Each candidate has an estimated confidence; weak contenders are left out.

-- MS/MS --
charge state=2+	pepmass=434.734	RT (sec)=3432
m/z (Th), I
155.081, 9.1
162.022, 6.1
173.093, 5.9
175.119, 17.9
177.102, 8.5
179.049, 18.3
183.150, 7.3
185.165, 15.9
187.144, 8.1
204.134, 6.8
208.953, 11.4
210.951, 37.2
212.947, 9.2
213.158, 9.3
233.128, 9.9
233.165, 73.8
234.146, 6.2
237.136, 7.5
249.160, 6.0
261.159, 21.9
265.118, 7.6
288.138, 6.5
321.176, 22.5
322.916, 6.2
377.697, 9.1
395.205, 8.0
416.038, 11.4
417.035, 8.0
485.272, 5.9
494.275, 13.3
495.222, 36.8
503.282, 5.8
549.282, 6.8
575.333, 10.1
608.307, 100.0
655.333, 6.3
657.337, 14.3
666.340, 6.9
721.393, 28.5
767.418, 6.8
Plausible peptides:
- FLLC(pam)SSK, fairly confident
PTMs: propionamide on C4 | Elemental formula: C39H65N9O11S | Share of listed intensity explained: 48% | Bonds covered: 5 of 6 | Protein match: Homoserine dehydrogenase (thrA, O67677) | Neutral mass: 867.453 Da
Labelled peaks:
* 234.146 = y2 +SK
* 321.176 = y3 +S
* 495.222 = y4 +C(pam)
* 608.307 = y5 +L
* 721.393 = y6 +L
* 261.159 = b2 +FL
* 233.165 = a2
* 288.138 = internal-LC(pam)

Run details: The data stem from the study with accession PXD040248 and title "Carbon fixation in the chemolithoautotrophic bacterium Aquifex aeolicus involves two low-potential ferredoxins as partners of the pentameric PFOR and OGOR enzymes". Origin (species): Aquifex aeolicus. Sample details: strain: VF5; material: cells; medium: SME mineral medium with H2/CO2 and thiosulfate; time: late exponential phase; extract: soluble fraction. Proteins were digested with trypsin. The peptide ions were fragmented by HCD; the mass spectrometer was Q Exactive.